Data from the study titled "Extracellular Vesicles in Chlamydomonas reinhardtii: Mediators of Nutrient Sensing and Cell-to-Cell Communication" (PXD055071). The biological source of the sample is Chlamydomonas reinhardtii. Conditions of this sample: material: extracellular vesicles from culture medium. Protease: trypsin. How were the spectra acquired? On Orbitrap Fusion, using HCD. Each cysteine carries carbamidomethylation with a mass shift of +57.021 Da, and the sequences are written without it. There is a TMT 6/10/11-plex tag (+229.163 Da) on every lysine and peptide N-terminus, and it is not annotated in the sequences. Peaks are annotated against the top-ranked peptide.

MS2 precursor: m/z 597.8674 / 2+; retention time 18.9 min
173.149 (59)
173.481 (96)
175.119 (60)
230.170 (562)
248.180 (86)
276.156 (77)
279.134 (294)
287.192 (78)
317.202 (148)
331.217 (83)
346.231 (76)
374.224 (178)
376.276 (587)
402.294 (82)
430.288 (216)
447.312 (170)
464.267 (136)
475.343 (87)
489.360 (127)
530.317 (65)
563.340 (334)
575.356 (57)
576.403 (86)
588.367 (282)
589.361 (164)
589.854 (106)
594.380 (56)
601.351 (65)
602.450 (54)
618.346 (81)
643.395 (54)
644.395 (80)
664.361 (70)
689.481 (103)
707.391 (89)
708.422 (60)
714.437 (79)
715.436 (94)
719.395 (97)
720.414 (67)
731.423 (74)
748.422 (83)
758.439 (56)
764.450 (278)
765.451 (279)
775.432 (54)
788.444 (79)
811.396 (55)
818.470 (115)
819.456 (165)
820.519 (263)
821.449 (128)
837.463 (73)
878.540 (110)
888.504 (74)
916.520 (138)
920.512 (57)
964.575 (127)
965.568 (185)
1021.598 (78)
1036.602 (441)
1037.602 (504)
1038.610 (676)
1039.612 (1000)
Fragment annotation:
  230.170 cleaved tag
  317.202 b1
  376.276 y1
  402.294 a2
  430.288 b2
  447.312 y2
  589.361 p-NH3²⁺
  594.380 y3
  601.351 b4
  708.422 y4
  748.422 b5
  765.451 y5
  819.456 b6
  878.540 y6
Interpretation: SIGNFAK (very strong, 99%)
Mods: only the fixed ones
Monoisotopic mass: 1193.7174 Da
Bonds covered: 6 of 6
Protein match: Protein kinase domain-containing protein (CHLRE_14g626466v5, A0A2K3CYC2)
Position in protein: 420-426